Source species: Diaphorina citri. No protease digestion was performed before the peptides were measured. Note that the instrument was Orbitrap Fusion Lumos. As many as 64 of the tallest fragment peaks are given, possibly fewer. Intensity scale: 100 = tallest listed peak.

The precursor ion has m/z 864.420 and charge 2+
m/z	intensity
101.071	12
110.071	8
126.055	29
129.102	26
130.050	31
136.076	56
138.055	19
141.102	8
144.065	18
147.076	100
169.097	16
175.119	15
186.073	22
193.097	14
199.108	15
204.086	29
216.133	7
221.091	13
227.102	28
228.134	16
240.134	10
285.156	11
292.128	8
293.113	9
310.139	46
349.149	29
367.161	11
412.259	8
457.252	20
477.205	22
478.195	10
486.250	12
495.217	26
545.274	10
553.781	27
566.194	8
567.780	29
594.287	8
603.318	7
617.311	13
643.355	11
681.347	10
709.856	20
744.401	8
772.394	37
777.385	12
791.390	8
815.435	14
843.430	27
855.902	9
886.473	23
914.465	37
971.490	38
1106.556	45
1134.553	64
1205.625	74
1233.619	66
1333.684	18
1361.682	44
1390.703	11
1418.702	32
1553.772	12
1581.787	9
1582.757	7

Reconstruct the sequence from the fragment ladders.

Precursor: m/z 864.420; charge: 2+; neutral mass: 1726.825 Da.

y ladder, read from the C-terminal end, beginning with water plus a proton (19.018):
y1 147.076: +128.058 = Q
y2 310.139: +163.063 = Y
y3 367.161: +57.022 = G
y4 495.217: +128.056 = Q
y5 594.287: +99.070 = V
Remaining mass between the last y ion and MH+: 1133.55 = a gap of unknown composition

Take a proton (1.007) as the start and read the b series from the N-terminus:
b(n) 457.252: +456.245 = a gap of unknown composition
b(n) 643.355: +186.103 = a gap that fits S + V (order open)
b(n) 772.394: +129.039 = E
b(n) 843.430: +71.036 = A
b(n) 914.465: +71.035 = A
b(n) 971.490: +57.025 = G
b(n) 1134.553: +163.063 = Y
b(n) 1233.619: +99.066 = V
b(n) 1361.682: +128.063 = Q
b(n) 1418.702: +57.020 = G
From the end of the b ladder to the whole peptide (MH+, less water): 291.12 = a gap that fits Q + Y (order open)

Partial sequence: [gap 456.245][gap 186.103]EAAGYVQGYQ.

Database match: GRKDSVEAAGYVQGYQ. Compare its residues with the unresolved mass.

GRKD accounts for the 456.245 gap (calc. 456.244).
SV accounts for the 186.103 gap (calc. 186.100).
The peptide's calculated mass is 1726.827 Da.

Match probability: 0.99
Ion assignments:
m/z 147.076: y1
m/z 1205.625: a12
m/z 1233.619: b12
m/z 1134.553: b11
m/z 136.076: immonium Y
m/z 310.139: y2
m/z 1106.556: a11
m/z 1361.682: b13
m/z 971.490: b10
m/z 772.394: b7
m/z 914.465: b9
m/z 1418.702: b14
m/z 130.050: y1-NH3
m/z 349.149: y3-H2O
m/z 567.780: b11^2+
m/z 843.430: b8
m/z 495.217: y4
m/z 886.473: a9
m/z 477.205: y4-H2O
m/z 457.252: b4
m/z 709.856: b14^2+
m/z 1333.684: a13
m/z 228.134: internal VQ
m/z 193.097: internal GY-CO
m/z 815.435: a8
m/z 617.311: b12^2+
m/z 221.091: internal GY
m/z 486.250: b10^2+
m/z 101.071: immonium Q
m/z 285.156: internal VQG
m/z 367.161: y3
m/z 643.355: b6
m/z 1390.703: a14
m/z 681.347: b13^2+
m/z 478.195: y4-NH3
m/z 293.113: y2-NH3
m/z 855.902: p-NH3^2+
m/z 292.128: y2-H2O
m/z 791.390: b15^2+
m/z 594.287: y5
m/z 744.401: a7